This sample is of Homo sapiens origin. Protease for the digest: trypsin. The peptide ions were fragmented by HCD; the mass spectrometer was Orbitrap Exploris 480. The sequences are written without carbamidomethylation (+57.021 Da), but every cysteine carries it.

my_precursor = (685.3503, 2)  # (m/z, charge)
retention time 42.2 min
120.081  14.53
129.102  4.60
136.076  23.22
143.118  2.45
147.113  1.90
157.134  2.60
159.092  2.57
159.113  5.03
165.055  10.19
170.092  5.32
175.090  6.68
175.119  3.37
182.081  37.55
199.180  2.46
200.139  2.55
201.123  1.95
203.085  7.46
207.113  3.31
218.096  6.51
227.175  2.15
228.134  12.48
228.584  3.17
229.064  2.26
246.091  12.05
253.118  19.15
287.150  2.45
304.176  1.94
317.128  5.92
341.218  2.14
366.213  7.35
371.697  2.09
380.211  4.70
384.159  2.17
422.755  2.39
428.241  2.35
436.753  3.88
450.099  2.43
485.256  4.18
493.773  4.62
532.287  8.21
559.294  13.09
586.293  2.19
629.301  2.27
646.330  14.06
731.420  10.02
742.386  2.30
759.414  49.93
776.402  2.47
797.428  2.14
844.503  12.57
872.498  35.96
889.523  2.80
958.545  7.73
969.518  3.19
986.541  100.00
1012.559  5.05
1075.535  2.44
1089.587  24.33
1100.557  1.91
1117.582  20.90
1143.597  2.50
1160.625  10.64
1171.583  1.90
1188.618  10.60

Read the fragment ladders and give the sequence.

Precursor record: m/z 685.3503 | charge 2+ | neutral mass 1368.686 Da.

We read the y series from the C-terminus, starting from water plus a proton (19.018):
y1 182.081: +163.063 = Y
y2 253.118: +71.037 = A
y3 384.159: +131.041 = M
Gap from the last y ion to MH+: 985.53 = an open gap

Reading from the N-terminal end, the b series starts at a proton (1.007):
b2 304.176: +303.169 = a gap that may be F + R (this step gives no order)
b4 532.287: +228.111 = a gap that may be D + L/I, or E + V, or M + P (this step gives no order)
b5 646.330: +114.043 = N
b6 759.414: +113.084 = L/I
b7 872.498: +113.084 = L/I
b8 986.541: +114.043 = N
b9 1117.582: +131.041 = M
b10 1188.618: +71.036 = A
The whole peptide (MH+ - H2O) lies 163.06 above the last b ion, matching Y

Result: [gap 303.169][gap 228.111]NLLNMAY, incomplete where a mass is shown. L = Leu or Ile.

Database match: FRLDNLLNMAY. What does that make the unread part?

303.169 Da is FR, whose residues add up to 303.170.
228.111 Da is LD, whose residues add up to 228.111.
Peptide mass: 1368.686 Da (calculated).

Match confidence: 99%
Identified fragments: 120.081 is imm. F; 136.076 is imm. Y; 175.090 is int MA-CO; 182.081 is y1; 199.180 is int LL-CO; 200.139 is int NL-CO; 203.085 is int MA; 218.096 is int NM-CO; 227.175 is int LL; 228.134 is int NL; 246.091 is int NM; 253.118 is y2; 287.150 is b2-NH3; 304.176 is b2; 317.128 is int NMA; 341.218 is int NLL; 371.697 is b6-NH3(2+); 380.211 is b6(2+); 384.159 is y3; 428.241 is b7-NH3(2+); 436.753 is b7(2+); 485.256 is b8-NH3(2+); 493.773 is b8(2+); 532.287 is b4; 559.294 is b9(2+); 629.301 is b5-NH3; 646.330 is b5; 731.420 is a6; 742.386 is b6-NH3; 759.414 is b6; 844.503 is a7; 872.498 is b7; 958.545 is a8; 969.518 is b8-NH3; 986.541 is b8; 1089.587 is a9; 1100.557 is b9-NH3; 1117.582 is b9; 1160.625 is a10; 1171.583 is b10-NH3; 1188.618 is b10